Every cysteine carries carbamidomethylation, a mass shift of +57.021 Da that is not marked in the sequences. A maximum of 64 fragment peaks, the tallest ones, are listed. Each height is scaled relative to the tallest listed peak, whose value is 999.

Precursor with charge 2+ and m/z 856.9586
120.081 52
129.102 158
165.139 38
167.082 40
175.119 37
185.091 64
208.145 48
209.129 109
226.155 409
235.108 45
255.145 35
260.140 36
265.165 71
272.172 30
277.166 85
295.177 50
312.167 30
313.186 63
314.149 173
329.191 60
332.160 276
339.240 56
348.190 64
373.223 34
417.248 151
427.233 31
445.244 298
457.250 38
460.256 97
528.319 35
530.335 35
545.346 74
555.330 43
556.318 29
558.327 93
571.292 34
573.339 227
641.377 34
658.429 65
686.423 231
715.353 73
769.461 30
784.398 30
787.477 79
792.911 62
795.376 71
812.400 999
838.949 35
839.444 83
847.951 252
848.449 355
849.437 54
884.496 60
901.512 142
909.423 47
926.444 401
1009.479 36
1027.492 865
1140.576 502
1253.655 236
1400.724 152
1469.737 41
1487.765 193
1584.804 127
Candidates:
* KPSFLITNPGSNQGPR | near certain
Modifications: none | Formula: C75H121N23O23 | Monoisotopic mass: 1711.9006 Da | Mass error: +1.2 ppm | Intensity explained: 89% | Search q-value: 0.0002 | Precursor neutral mass: 1711.903 Da | Order taken from the database: G10-S11
Identified fragments:
175.119	y1
272.172	y2
329.191	y3
457.250	y4
571.292	y5
715.353	y7
812.400	y8
926.444	y9
1027.492	y10
1140.576	y11
1253.655	y12
1400.724	y13
1487.765	y14
1584.804	y15
792.911	y15²⁺
226.155	b2
313.186	b3
460.256	b4
573.339	b5
686.423	b6
787.477	b7
901.512	b8
255.145	y2-NH3
312.167	y3-NH3
795.376	y8-NH3
909.423	y9-NH3
1009.479	y10-H2O
1469.737	y14-H2O
784.398	y15-NH3²⁺
208.145	b2-H2O
209.129	b2-NH3
295.177	b3-H2O
555.330	b5-H2O
556.318	b5-NH3
769.461	b7-H2O
884.496	b8-NH3
545.346	a5
658.429	a6
847.951	parent-H2O²⁺
848.449	parent-NH3²⁺
167.082	int PS-H2O
185.091	int PS
235.108	int SF
314.149	int PSF-H2O
332.160	int PSF
348.190	int SFL
445.244	int PSFL
558.327	int PSFLI
120.081	imm(F)

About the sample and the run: Peptides were generated by digestion with trypsin. Instrument: Q Exactive HF (fragmentation by HCD).